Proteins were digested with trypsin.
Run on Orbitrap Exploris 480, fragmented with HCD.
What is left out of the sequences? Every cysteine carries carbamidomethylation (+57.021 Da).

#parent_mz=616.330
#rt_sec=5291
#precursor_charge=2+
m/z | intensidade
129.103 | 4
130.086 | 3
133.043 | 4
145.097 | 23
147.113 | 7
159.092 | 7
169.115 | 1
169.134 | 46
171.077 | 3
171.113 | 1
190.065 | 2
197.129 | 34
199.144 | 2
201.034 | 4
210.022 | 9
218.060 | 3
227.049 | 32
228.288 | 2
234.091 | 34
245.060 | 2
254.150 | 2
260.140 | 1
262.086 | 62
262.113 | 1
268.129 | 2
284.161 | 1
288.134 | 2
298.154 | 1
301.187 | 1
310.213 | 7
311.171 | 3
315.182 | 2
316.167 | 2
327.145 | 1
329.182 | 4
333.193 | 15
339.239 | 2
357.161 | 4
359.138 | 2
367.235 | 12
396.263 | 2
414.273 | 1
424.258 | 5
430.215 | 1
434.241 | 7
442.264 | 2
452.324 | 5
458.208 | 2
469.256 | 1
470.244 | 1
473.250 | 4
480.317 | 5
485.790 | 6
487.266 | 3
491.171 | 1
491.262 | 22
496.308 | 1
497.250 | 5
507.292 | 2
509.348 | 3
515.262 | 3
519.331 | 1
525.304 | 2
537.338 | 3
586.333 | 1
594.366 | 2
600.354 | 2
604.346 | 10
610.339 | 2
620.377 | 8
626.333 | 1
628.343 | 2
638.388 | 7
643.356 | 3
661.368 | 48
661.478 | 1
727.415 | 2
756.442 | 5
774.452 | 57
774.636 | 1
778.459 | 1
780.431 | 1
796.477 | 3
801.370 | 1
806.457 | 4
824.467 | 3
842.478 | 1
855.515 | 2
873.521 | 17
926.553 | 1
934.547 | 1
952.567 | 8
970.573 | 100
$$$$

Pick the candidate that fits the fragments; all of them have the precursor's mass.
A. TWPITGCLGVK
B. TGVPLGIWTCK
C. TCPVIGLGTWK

Selected: C, TCPVIGLGTWK. How many b and y ions match? 2 for A, 4 for B and 13 for C.

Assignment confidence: 0.99
Annotation: 147.11 -> y1 +K, 333.19 -> y2 +W, 434.24 -> y3 +T, 491.26 -> y4 +G, 604.35 -> y5 +L, 661.37 -> y6 +G, 774.45 -> y7 +I, 873.52 -> y8 +V, 970.57 -> y9 +P, 485.79 -> y9++, 262.09 -> b2 +TC, 359.14 -> b3 +P, 458.21 -> b4 +V, 129.10 -> y1-H2O, 130.09 -> y1-NH3, 315.18 -> y2-H2O, 316.17 -> y2-NH3, 473.25 -> y4-H2O, 586.33 -> y5-H2O, 643.36 -> y6-H2O, 756.44 -> y7-H2O, 855.52 -> y8-H2O, 952.57 -> y9-H2O, 234.09 -> a2, 430.22 -> a4, 169.13 -> PV-CO internal, 171.11 -> IG internal, 197.13 -> PV internal, 260.14 -> TW-CO internal, 288.13 -> TW internal, 310.21 -> PVI internal, 329.18 -> GLGT internal, 357.16 -> CPV internal, 367.24 -> PVIG internal, 470.24 -> CPVI internal, 480.32 -> PVIGL internal, 537.34 -> PVIGLG internal, 133.04 -> immonium C(cam), 159.09 -> immonium W